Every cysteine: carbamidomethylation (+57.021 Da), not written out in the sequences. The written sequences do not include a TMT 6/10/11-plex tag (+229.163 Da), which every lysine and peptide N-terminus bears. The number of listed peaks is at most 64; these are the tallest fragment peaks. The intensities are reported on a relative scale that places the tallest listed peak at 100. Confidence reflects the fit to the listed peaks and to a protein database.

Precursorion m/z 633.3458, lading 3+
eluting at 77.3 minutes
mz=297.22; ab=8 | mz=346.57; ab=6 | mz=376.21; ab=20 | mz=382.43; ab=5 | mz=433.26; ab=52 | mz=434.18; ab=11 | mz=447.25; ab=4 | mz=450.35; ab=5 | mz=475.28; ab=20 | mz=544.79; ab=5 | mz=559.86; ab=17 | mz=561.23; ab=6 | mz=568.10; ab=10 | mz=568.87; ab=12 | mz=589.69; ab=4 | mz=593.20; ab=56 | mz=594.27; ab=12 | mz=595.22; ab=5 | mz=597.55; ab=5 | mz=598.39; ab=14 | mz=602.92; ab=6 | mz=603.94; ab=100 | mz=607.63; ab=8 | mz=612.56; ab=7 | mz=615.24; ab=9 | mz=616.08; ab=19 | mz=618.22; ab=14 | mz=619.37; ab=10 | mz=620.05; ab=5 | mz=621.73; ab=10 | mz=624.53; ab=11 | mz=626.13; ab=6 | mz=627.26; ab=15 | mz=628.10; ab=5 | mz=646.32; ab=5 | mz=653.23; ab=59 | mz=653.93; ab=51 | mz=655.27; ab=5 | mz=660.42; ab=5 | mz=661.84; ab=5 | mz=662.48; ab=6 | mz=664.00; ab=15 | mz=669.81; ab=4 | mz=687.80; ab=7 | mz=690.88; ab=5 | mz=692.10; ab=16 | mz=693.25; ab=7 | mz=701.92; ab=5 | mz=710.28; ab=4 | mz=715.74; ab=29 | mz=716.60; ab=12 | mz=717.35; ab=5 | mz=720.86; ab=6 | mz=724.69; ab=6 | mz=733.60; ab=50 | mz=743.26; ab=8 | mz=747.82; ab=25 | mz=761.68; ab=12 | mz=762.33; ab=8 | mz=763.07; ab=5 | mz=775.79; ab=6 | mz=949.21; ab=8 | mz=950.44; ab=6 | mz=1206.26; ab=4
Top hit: TYQEVVWAVCGK
Posterior probability: 99%
Next best: n/a
Mods: only the fixed ones | Elemental formula: C81[13C]8H138N18[15N]2O23S | Calculated monoisotopic mass: 1897.0174 Da | Explained intensity: 49% | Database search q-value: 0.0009 | Source protein: Sodium-coupled neutral amino acid transporter 7 (Slc38a7, Q8BWH0) | Residues: 114-125 | Taxon: Mus musculus
Ions assigned: 376.21 [y_1], 433.26 [y_2], 593.20 [y_3], 297.22 [y_3++], 692.10 [y_4], 568.10 [b_7++], 603.94 [b_8++], 653.23 [b_9++], 733.60 [b_10++], 761.68 [b_11++], 475.28 [y_6++ or b_6++], 627.26 [prec-H2O+++], 434.18 [y_2 iso1], 693.25 [y_4 iso1]

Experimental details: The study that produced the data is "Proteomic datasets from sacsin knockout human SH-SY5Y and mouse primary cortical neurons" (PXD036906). The analysed material came from Mus musculus. Digestion protease: trypsin. Fragmentation was done with CID. Low-resolution MS/MS; allow 0.5 m/z on fragment masses.